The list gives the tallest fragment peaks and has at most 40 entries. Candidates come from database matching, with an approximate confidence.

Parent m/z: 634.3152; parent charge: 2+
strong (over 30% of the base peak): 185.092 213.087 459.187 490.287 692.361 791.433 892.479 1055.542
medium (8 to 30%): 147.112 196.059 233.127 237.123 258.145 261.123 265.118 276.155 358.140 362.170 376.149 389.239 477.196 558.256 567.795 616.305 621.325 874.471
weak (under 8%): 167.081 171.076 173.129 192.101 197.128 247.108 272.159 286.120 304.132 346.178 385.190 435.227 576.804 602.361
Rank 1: DPYTVAMTLEK, high
Theoretical neutral mass: 1266.6166 Da
Mass error: -0.6 ppm
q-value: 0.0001
Observed mass: 1266.616 Da
Order taken from the database: none
What each peak is: [(147.112, "y1"), (185.092, "a2"), (213.087, "b2"), (233.127, "int(PY-CO)"), (237.123, "int(YT-CO)"), (247.108, "int(YT-H2O)"), (258.145, "y2-H2O"), (261.123, "int(PY)"), (265.118, "int(YT)"), (272.159, "int(TVA)"), (276.155, "y2"), (286.120, "int(AMT-H2O)"), (304.132, "int(AMT)"), (346.178, "int(MTL)"), (358.140, "b3-H2O"), (362.170, "int(PYT)"), (376.149, "b3"), (389.239, "y3"), (459.187, "b4-H2O"), (477.196, "b4"), (490.287, "y4"), (558.256, "b5-H2O"), (567.795, "y10-H2O++"), (576.804, "y10++"), (621.325, "y5"), (692.361, "y6"), (791.433, "y7"), (874.471, "y8-H2O"), (892.479, "y8"), (1055.542, "y9")]

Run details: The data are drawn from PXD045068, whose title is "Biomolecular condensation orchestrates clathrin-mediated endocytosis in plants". Species sampled: Arabidopsis thaliana. PSB-D Arabidopsis cell suspension cultures expressing AtEH1-linker-TurboID; biotinylated proteins streptavidin-enriched and digested; LC-MS/MS on Q Exactive; Mascot search; enrichment scored against unrelated-bait TurboID datasets. Experimental condition: strain: PSB-D; material: cell suspension culture. Enzyme used for proteolysis: trypsin. MS instrument: Q Exactive.